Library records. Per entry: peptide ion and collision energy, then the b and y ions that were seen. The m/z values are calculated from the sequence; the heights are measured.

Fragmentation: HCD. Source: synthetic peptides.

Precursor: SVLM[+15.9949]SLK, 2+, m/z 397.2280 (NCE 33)
147.11 62 y1
187.11 36 b2
260.20 21 y2
300.19 3 b3
304.18 4 y5^2
347.23 65 y3
494.26 34 y4
607.35 100 y5
706.42 4 y6

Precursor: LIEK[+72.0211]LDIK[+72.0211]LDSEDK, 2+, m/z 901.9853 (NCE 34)
147.11 38 y1
227.18 61 b2
262.14 29 y2
356.22 10 b3
391.18 8 y3
478.21 67 y4
556.33 27 b4
593.24 68 y5
706.33 59 y6
897.53 11 b7
906.44 79 y7
1019.53 40 y8
1134.55 100 y9
1247.64 83 y10
1447.75 26 y11
1576.80 19 y12

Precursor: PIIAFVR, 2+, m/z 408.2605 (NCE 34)
175.12 34 y1
211.14 28 b2
274.19 4 y2
421.26 7 y3
492.29 43 y4
605.38 100 y5
718.46 36 y6

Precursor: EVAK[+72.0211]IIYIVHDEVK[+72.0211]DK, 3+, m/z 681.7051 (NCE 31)
147.11 41 y1
229.12 48 b2
262.14 39 y2
300.16 18 b3
363.72 2 b6^2
403.20 8 y6^2
445.26 8 b7^2
462.26 31 y3
471.73 34 y7^2
500.27 14 b4
521.26 10 y8^2
561.32 12 y4
577.81 12 y9^2
659.34 74 y10^2
690.37 13 y5
715.88 96 y11^2
726.44 6 b6
772.42 100 y12^2
805.39 32 y6
872.48 13 y13^2
889.50 1 b7
908.00 28 y14^2
942.45 74 y7
1002.59 1 b8
1041.52 35 y8
1154.61 25 y9
1317.67 22 y10
1353.74 1 b11
1430.75 14 y11

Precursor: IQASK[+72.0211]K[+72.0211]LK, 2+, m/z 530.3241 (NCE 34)
147.11 10 y1
242.15 26 b2
260.20 6 y2
313.19 4 b3
330.72 1 y4^2
374.23 4 y5^2
409.75 1 y6^2
460.31 16 y3
473.78 2 y7^2
660.43 9 y4
747.46 25 y5
818.50 100 y6
946.56 15 y7

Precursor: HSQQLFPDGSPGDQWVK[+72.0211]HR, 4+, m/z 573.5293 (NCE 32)
113.05 1 b2^2
175.12 96 y1
241.11 38 b4^2
297.65 9 b5^2
306.18 6 y4^2
312.18 28 y2
371.19 14 b6^2
398.87 2 y9^3
399.22 10 y5^2
419.71 1 b7^2
427.88 1 y10^3
463.25 5 y6^2
477.23 6 b8^2
481.22 100 b4
512.29 16 y3
517.58 4 y13^3
520.77 9 y7^2
594.30 53 b5
597.80 45 y9^2
611.36 14 y4
626.29 1 b12^2
641.32 8 y10^2
669.83 16 y11^2
741.37 9 b6
775.87 54 y13^2
797.44 10 y5
849.41 5 y14^2
890.41 1 b16^2
925.50 10 y6
990.47 32 b17^2
1040.53 2 y7
1097.55 4 y8
1194.60 19 y9
1281.63 1 y10
1338.65 5 y11
1453.68 2 y12

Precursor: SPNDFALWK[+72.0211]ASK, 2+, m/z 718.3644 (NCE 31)
147.11 85 y1
185.09 89 b2
234.14 54 y2
299.14 23 b3
305.18 64 y3
414.16 100 b4
505.30 70 y4
561.23 37 b5
569.30 12 y9^2
632.27 15 b6
645.31 12 b11^2
674.85 29 y11^2
691.38 48 y5
745.35 24 b7
804.46 76 y6
875.50 81 y7
931.43 6 b8
1022.57 63 y8
1137.59 25 y9
1251.64 19 y10
1289.62 3 b11
1348.69 5 y11

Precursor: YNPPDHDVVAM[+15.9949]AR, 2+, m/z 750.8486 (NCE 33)
175.12 5 y1
246.16 2 y2
278.11 17 b2
393.19 1 y3
457.73 5 y8^2
464.23 3 y4
515.24 3 y9^2
554.76 3 b10^2
563.30 3 y5
563.77 18 y10^2
612.30 100 y11^2
662.37 5 y6
669.32 2 y12^2
777.39 6 y7
914.45 8 y8
1029.48 3 y9
1126.53 12 y10
1223.58 5 y11

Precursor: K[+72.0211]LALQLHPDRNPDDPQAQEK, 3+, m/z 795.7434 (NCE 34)
147.11 12 y1
276.16 8 y2
314.21 38 b2
385.24 63 b3
404.21 7 y3
475.25 21 y4
498.33 8 b4
603.31 2 y5
626.39 8 b5
649.31 3 y11^2
679.88 4 b11^2
700.36 100 y6
739.47 5 b6
755.35 28 y13^2
785.92 4 b13^2
815.39 15 y7
823.88 22 y14^2
843.43 19 b14^2
876.53 12 b7
880.42 9 y15^2
891.96 2 b15^2
944.45 11 y16^2
955.99 6 b16^2
991.51 4 b17^2
1000.99 14 y17^2
1027.47 9 y9
1036.51 33 y18^2
1055.54 2 b18^2
1088.61 2 b9
1093.05 4 y19^2
1141.51 1 y10
1297.61 4 y11
1509.69 15 y13
1646.75 2 y14
1685.86 4 b14

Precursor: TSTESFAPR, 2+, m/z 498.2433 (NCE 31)
175.12 88 y1
189.09 11 b2
272.17 8 y2
343.21 10 y3
353.68 2 y6^2
419.18 1 b4
490.28 100 y4
577.31 22 y5
706.35 11 y6
807.40 20 y7
894.43 1 y8